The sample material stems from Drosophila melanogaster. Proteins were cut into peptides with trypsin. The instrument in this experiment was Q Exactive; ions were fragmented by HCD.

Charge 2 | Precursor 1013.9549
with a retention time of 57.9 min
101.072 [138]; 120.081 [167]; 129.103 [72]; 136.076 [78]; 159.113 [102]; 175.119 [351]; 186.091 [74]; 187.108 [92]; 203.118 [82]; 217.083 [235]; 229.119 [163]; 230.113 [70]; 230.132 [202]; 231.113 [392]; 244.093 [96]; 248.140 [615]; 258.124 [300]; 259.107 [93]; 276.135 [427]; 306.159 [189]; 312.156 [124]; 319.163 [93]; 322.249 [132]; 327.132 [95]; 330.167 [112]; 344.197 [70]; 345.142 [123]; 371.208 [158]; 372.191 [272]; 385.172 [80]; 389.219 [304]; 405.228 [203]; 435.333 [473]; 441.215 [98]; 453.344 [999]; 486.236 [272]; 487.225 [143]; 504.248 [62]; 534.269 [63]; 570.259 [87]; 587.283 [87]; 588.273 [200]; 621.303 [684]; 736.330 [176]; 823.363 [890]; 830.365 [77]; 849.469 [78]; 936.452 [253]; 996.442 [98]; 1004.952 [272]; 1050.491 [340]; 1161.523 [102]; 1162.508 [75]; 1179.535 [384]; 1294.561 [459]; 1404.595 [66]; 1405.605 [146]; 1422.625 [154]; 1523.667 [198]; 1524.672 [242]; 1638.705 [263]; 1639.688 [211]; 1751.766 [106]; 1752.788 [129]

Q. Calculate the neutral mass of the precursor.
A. 2025.895 Da, i.e. (m/z − 1.00728) × 2.

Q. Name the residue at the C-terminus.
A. R = arginine.

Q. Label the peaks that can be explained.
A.
175.12: y1 +R
306.16: y2 +M
405.23: y3 +V
534.27: y4 +E
621.30: y5 +S
736.33: y6 +D
823.36: y7 +S
936.45: y8 +I
1050.49: y9 +N
1179.54: y10 +E
1294.56: y11 +D
1422.63: y12 +Q
1523.67: y13 +T
1638.71: y14 +D
1751.77: y15 +L
276.14: b2 +QF
389.22: b3 +L
504.25: b4 +D
1161.52: y10-H2O
1162.51: y10-NH3
1405.61: y12-NH3
258.12: b2-H2O
259.11: b2-NH3
371.21: b3-H2O
372.19: b3-NH3
486.24: b4-H2O
587.28: b5-H2O
588.27: b5-NH3
830.37: b7-H2O
101.07: a1
248.14: a2
1004.95: parent-H2O++
217.08: internal DT
229.12: internal LD
230.11: internal TQ
244.09: internal QD
312.16: internal LDT-H2O
327.13: internal DTQ-H2O
330.17: internal LDT
345.14: internal DTQ
120.08: imm(F)
1524.67: y13 isotope

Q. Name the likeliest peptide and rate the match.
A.
  QFLDTQDENISDSEVMR | 0.99

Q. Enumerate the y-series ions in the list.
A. y1, y2, y3, y4, y5, y6, y7, y8, y9, y10, y11, y12, y13, y14 and y15.

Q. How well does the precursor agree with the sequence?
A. With a calculated m/z of 1013.9548, the error comes to +0.1 ppm.

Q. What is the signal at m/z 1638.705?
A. The ion at m/z 1638.705 is y14, corresponding to the last 14 residues (DTQDENISDSEVMR), charge 1+.